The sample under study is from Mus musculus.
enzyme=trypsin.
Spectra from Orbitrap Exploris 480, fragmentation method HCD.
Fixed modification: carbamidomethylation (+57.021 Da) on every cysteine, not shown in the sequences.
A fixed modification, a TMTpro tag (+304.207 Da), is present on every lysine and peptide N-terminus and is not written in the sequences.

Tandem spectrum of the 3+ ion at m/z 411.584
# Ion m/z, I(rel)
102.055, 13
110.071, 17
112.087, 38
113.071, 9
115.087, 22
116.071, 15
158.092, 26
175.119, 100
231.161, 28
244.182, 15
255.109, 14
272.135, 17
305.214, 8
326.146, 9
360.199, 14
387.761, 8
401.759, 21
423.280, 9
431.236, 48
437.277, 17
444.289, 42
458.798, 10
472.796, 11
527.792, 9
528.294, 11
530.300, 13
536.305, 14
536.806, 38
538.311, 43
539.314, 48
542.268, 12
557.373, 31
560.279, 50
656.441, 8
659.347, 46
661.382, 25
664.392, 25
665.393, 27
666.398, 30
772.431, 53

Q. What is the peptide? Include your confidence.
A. RIVEAANR, 99%

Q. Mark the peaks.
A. 175.119: y1, 772.431: y7, 560.279: y5, 431.236: y4, 659.347: y6, 112.087: R-NH3 immonium, 557.373: b2-NH3, 231.161: b1^2, 158.092: y1-NH3, 401.759: b4^2, 437.277: b5^2, 272.135: y2-NH3, 360.199: y3, 102.055: E immonium, 542.268: y5-H2O, 472.796: b6^2, 656.441: b3-NH3, 305.214: whole tag